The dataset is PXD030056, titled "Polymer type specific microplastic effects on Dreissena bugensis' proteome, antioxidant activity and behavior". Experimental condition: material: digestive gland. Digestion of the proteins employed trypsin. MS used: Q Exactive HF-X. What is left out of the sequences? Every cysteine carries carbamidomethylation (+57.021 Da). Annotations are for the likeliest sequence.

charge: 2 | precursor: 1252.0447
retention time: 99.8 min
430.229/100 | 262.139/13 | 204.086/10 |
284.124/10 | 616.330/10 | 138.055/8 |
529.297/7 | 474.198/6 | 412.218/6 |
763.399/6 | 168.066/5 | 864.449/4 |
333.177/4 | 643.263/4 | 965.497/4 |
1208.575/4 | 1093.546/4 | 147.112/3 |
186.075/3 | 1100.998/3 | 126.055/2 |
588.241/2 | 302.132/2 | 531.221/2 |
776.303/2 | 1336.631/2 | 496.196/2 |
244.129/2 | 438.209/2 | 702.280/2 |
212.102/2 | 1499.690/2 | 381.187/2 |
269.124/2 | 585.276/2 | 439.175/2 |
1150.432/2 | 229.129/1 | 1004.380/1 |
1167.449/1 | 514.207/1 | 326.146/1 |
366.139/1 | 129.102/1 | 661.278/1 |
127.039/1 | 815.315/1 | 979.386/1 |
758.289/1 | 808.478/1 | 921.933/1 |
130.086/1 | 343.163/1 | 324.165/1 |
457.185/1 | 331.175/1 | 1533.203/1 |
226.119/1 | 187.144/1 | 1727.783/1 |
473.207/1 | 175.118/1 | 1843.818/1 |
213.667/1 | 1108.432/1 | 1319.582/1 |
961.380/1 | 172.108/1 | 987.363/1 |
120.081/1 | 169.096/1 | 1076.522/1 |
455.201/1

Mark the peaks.
120.08 is immonium F | 129.10 is y(1)-H2O | 130.09 is y(1)-NH3 | 147.11 is y(1) | 169.10 is internal-PA | 212.10 is internal-GGP | 244.13 is y(2)-H2O | 262.14 is y(2) | 269.12 is internal-GGPG | 284.12 is internal-PAD | 333.18 is y(3) | 412.22 is y(4)-H2O | 430.23 is y(4) | 439.18 is b(6)-H2O | 457.19 is b(6) | 474.20 is internal-PGGFD | 496.20 is b(7)-H2O | 514.21 is b(7) | 529.30 is y(5) | 531.22 is internal-PGGFDG | 616.33 is y(6) | 643.26 is b(8)-H2O | 661.28 is b(8) | 758.29 is b(9)-H2O | 763.40 is y(7) | 776.30 is b(9) | 815.32 is b(10)-H2O | 864.45 is y(8) | 965.50 is y(9) | 987.36 is b(12)-NH3 | 1004.38 is b(12) | 1076.52 is y(10)-NH3 | 1093.55 is y(10) | 1101.00 is y(21)++ | 1150.43 is b(13)-NH3 | 1167.45 is b(13) | 1208.58 is y(11) | 1336.63 is y(12) | 1499.69 is y(13) | 1727.78 is y(16)

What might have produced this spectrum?
GMGGPGGFDGGNYQDQTTFSVPADK (confidence 99%)

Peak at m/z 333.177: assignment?
Peak m/z 333.177 -> y(3): the last 3 residues (ADK), charge 1+.